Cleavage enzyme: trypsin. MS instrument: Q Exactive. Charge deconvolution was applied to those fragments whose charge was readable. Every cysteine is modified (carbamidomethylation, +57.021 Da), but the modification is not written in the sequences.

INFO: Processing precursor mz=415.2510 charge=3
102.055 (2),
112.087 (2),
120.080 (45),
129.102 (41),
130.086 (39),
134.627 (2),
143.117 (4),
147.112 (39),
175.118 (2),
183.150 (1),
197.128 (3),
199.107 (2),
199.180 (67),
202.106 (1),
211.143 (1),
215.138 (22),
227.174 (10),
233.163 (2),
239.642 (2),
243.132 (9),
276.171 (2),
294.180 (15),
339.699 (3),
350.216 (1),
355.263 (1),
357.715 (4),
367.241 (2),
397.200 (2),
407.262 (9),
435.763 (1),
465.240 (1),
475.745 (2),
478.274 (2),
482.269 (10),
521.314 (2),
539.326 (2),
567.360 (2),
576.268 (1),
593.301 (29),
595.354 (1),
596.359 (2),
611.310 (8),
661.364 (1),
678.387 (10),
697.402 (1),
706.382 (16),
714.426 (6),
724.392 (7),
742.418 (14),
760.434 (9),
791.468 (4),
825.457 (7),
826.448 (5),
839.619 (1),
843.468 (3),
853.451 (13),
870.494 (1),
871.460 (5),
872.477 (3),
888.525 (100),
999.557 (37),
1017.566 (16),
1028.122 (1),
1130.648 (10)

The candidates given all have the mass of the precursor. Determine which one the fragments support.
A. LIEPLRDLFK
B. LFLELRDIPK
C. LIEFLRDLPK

Best fit: A
How many b and y ions does each candidate match? 10 for A, 4 for B and 5 for C.

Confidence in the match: 99%
What each peak is: y(1)+ (147.112), y(2)+ (294.180), y(3)+ (407.262), y(5)+ (678.387), y(5)++ (339.699), y(6)+ (791.468), y(7)+ (888.525), y(8)+ (1017.566), y(9)+ (1130.648), b(2)+ (227.174), y(1)-H2O+ (129.102), y(1)-NH3+ (130.086), y(2)-H2O+ (276.171), y(5)-NH3+ (661.364), y(7)-H2O++ (435.763), y(8)-H2O+ (999.557), a(2)+ (199.180), int. PL-CO (183.150), int. PL (211.143), int. IE-CO (215.138), int. IE (243.132), int. PLR (367.241), int. PLRD (482.269), int. PLRDL (595.354), int. PLRDLF (742.418), imm. E (102.055), imm. R-NH3 (112.087), imm. F (120.080)